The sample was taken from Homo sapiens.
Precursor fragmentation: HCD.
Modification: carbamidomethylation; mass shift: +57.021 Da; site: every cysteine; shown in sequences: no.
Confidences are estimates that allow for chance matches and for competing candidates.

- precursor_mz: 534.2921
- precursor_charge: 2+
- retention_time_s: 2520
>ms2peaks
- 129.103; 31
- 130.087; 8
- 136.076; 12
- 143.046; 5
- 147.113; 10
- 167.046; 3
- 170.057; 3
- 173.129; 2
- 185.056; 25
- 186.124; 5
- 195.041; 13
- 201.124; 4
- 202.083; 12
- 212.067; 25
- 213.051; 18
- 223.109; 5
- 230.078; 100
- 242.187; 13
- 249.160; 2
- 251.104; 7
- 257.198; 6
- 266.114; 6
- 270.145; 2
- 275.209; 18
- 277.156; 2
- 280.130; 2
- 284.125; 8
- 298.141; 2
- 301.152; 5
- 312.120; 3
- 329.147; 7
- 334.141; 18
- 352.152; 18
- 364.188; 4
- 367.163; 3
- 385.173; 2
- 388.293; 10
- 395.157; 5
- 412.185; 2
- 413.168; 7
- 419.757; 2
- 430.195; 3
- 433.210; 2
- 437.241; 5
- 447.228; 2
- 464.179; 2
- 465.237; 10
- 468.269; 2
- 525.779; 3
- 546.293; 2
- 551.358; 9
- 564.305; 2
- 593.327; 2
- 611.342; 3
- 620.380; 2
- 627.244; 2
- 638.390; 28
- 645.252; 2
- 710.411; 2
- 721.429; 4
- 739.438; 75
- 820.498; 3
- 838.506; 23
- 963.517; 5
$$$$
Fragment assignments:
147.113	y1 +K
275.209	y2 +K
388.293	y3 +L
551.358	y4 +Y
638.390	y5 +S
739.438	y6 +T
838.506	y7 +V
419.757	y7(2+)
230.078	b2 +DN
329.147	b3 +V
430.195	b4 +T
129.103	y1-18
130.087	y1-17
257.198	y2-18
620.380	y5-18
721.429	y6-18
820.498	y7-18
468.269	y8-17(2+)
212.067	b2-18
213.051	b2-17
312.120	b3-17
412.185	b4-18
413.168	b4-17
202.083	a2
301.152	a3
525.779	parent-17(2+)
173.129	internal VT-28
201.124	internal VT
223.109	internal SY-28
242.187	internal LK
249.160	internal YL-28
251.104	internal SY
277.156	internal YL
334.141	internal TSY-18
352.152	internal TSY
364.188	internal SYL
465.237	internal TSYL
136.076	Imm-Y
ID: DNVTSYLKK [near certain]
Modifications: none; Molecular formula: C47H78N12O16; Calculated mass: 1066.5659 Da; Error: +3.5 ppm; Share of listed intensity explained: 81%; Bond coverage: 7 of 8; Organism: Homo sapiens